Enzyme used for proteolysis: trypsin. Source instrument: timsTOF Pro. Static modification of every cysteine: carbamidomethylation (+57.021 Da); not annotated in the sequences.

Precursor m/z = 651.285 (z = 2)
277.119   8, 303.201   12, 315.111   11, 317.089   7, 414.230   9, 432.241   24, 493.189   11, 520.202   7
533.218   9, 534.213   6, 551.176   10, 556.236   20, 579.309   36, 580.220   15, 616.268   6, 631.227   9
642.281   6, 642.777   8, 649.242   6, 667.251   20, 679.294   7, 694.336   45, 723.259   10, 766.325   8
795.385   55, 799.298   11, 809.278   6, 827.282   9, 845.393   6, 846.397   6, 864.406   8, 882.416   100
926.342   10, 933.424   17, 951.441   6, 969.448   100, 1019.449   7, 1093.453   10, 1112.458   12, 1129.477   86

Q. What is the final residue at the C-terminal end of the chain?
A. Lysine [K].

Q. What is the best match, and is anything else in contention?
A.
1. ATCSSTDFEVGK [99%]

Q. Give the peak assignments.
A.
y8	882.416
y9	969.448
y10	1129.477
y7	795.385
y6	694.336
y5	579.309
y4	432.241
y10-H2O++	556.236
y3	303.201
y10-NH3	1112.458
internal-TDFE	493.189
b3-H2O	315.111
b7	723.259
y4-H2O	414.230
precursor-NH3++	642.777
y8-H2O	864.406
internal-FE	277.119
y9-H2O	951.441
precursor-H2O++	642.281